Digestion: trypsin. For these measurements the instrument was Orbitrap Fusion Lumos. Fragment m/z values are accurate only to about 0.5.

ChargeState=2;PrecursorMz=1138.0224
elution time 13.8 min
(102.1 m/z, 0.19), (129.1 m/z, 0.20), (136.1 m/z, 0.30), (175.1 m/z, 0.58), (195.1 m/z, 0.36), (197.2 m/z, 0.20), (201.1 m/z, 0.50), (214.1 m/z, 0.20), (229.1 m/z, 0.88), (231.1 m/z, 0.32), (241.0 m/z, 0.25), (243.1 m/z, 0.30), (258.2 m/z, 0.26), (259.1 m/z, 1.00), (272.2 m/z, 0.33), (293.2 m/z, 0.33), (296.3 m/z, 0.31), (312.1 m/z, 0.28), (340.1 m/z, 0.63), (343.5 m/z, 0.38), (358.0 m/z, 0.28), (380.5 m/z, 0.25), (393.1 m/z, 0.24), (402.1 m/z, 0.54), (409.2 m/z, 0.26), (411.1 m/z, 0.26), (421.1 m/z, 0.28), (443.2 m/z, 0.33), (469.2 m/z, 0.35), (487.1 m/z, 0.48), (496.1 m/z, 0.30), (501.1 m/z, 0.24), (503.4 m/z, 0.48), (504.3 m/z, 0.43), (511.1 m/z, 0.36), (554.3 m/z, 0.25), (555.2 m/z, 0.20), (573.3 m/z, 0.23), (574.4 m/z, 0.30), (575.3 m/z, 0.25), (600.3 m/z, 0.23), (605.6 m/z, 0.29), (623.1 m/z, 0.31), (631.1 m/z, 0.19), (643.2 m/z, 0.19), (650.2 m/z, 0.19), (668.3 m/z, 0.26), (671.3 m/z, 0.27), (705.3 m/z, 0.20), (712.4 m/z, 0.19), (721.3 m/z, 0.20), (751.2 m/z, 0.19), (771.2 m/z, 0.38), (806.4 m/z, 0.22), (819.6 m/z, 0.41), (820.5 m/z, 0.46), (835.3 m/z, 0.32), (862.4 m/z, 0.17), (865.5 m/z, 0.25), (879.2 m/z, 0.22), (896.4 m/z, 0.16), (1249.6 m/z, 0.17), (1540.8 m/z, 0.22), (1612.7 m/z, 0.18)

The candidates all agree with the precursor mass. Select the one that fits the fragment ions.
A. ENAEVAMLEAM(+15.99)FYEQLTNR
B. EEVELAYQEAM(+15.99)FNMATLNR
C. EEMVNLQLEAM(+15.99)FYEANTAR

Best fit: B

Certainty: 0.95
Fragment assignments: 102.1: a1; 136.1: imm Y; 175.1: y1; 231.1: a2; 241.0: b2-H2O; 259.1: b2; 340.1: b3-H2O; 358.0: b3; 402.1: y3; 469.2: b4-H2O; 487.1: b4; 503.4: y4; 574.4: y5; 600.3: b5; 671.3: b6; 705.3: y6; 712.4: y12-H2O++; 721.3: y12++; 806.4: a7; 819.6: y7